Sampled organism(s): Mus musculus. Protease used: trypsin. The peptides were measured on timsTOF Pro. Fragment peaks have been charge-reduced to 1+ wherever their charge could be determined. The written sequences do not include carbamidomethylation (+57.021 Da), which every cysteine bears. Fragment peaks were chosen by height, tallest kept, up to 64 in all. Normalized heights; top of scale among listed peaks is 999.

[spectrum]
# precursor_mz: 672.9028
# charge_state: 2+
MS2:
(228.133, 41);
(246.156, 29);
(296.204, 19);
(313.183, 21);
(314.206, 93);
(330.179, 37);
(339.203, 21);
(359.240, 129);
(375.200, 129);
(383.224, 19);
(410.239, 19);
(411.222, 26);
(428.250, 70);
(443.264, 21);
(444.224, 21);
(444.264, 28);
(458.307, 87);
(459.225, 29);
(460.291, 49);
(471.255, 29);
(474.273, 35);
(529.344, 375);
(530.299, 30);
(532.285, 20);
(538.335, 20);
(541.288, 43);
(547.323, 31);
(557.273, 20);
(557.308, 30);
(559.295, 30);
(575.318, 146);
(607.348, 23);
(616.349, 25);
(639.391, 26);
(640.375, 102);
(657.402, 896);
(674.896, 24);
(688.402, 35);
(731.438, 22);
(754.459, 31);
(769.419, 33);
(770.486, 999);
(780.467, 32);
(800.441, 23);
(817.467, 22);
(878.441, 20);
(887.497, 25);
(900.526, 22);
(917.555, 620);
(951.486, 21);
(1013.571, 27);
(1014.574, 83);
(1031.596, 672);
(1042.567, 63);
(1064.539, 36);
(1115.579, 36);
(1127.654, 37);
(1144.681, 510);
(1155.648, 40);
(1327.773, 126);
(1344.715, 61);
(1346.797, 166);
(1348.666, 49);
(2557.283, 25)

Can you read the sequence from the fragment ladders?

Precursor: m/z 672.9028; charge: 2+; neutral mass: 1343.791 Da.

With water plus a proton (19.018) as the starting point, the y ladder from the C-terminus reads:
y2 246.156: +227.138 = a mass that would fit A + R, or L/I + N, or Q + V
y3 359.240: +113.084 = L/I
y4 458.307: +99.067 = V
y5 529.344: +71.037 = A
y6 657.402: +128.058 = Q
y7 770.486: +113.084 = L/I
y8 917.555: +147.069 = F
y9 1031.596: +114.041 = N
y10 1144.681: +113.085 = L/I
Final y -> MH+: 200.12 = a mass that would fit L/I + S, or T + V

b series | from N-terminus | start H+ (1.007):
b(n) 314.206: +313.199 = a stretch of undetermined residues
b(n) 428.250: +114.044 = N
b(n) 575.318: +147.068 = F
b(n) 688.402: +113.084 = L/I
b(n) 887.497: +199.095 = a mass that would fit A + Q

The steps fix [gap 200.12]LNFLQAVL[gap 227.138], where a mass stands for residues that they leave open. Any L could be I.

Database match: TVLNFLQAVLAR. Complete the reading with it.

200.12 Da is TV, whose residues add up to 200.116.
227.138 Da is AR, whose residues add up to 227.138.
The peptide's calculated mass is 1343.793 Da.

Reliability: 99%
Identified fragments: 228.133 -> int. LN; 246.156 -> y2; 314.206 -> b3; 359.240 -> y3; 375.200 -> int. LNF; 410.239 -> b4-18; 411.222 -> b4-17; 428.250 -> b4; 458.307 -> y4; 474.273 -> int. VLNF; 529.344 -> y5; 547.323 -> a5; 557.308 -> b5-18; 575.318 -> b5; 640.375 -> y6-17; 657.402 -> y6; 688.402 -> b6; 770.486 -> y7; 887.497 -> b8; 900.526 -> y8-17; 917.555 -> y8; 1014.574 -> y9-17; 1031.596 -> y9; 1127.654 -> y10-17; 1144.681 -> y10